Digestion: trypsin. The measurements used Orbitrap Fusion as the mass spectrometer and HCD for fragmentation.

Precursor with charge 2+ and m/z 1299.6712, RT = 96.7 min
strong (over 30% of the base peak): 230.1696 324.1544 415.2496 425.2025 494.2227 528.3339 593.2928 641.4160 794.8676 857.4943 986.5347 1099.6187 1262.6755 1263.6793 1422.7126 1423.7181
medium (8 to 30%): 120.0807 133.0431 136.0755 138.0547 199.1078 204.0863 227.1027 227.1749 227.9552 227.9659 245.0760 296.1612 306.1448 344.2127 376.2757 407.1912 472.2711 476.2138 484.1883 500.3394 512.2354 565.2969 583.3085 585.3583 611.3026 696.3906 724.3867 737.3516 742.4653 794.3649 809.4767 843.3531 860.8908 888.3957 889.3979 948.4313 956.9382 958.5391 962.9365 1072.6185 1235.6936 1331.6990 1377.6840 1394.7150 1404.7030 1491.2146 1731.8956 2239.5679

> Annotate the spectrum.
imm C(cam): 133.0431
imm Y: 136.0755
intact tag: 230.1696
internal-PPE-H2O: 306.1448
internal-PPE: 324.1544
b1+: 344.2127
b2+: 415.2496
internal-PPET: 425.2025
internal-C(cam)PPE: 484.1883
a3+: 500.3394
internal-PPETS: 512.2354
b3+: 528.3339
internal-PPETSV: 611.3026
b4+: 641.4160
b5+: 742.4653
b6+: 857.4943
a7+: 958.5391
b7+: 986.5347
b8+: 1099.6187
b9+: 1262.6755
b9+ 13C: 1263.6793
a10+: 1394.7150
b10-H2O+: 1404.7030
b10+: 1422.7126
b10+ 13C: 1423.7181

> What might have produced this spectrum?
#1 (tmt)-NAILTDEIYC(cam)PPETSVLLASY | probable